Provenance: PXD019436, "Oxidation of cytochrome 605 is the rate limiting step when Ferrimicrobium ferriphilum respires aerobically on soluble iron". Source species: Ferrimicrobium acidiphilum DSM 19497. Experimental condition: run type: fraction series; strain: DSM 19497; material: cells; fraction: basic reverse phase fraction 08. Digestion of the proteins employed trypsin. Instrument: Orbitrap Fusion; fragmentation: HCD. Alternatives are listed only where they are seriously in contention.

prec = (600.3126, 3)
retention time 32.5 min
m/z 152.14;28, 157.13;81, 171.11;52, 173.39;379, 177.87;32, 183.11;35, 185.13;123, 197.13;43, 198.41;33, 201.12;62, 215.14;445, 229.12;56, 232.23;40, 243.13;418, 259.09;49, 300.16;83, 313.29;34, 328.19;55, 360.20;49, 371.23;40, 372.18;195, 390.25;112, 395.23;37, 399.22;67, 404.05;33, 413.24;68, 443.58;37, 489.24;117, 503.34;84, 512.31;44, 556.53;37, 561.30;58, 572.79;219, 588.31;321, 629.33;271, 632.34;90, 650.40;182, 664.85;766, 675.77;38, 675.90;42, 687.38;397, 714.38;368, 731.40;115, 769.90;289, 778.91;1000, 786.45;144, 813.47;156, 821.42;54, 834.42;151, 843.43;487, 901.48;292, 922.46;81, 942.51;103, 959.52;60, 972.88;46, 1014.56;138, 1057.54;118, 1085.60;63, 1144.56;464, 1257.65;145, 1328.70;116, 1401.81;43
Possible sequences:
* LEEVALSDEYFISRK | confident, 99%
PTMs: none; Elemental formula: C81H127N19O27; Calculated mass: 1797.9149 Da; Precursor error: +0.6 ppm; Matched intensity: 66%; Bonds covered: 12 of 14; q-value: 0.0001; Protein match: Citrate synthase (aarA, A0A0D8FWD8); Protein positions: 338-352; Order taken from the database: S13-K15
Ion assignments: 778.91: y(13)++; 664.85: y(11)++; 843.43: y(14)++; 1144.56: y(9); 215.14: a(2); 243.13: b(2); 714.38: y(12)++; 769.90: y(13)-H2O++; 629.33: y(10)++; 572.79: y(9)++; 372.18: b(3); 650.40: y(5); 813.47: y(6); 834.42: y(14)-H2O++; 1257.65: y(10); 1057.54: y(8); 1328.70: y(11); 390.25: y(3); 942.51: y(7); 503.34: y(4); 300.16: int(EVA); 201.12: int(LS); 229.12: int(EV); 171.11: int(VA); 259.09: int(EE); 371.23: int(VALS)
Probably mixed in: LALDVVVEQGR (2+), giving 185.13: b(2); 413.24: b(4); 489.24: y(4); 512.31: b(5); 588.31: y(5); 687.38: y(6); 786.45: y(7); 901.48: y(8); 1014.56: y(9); 1085.60: y(10)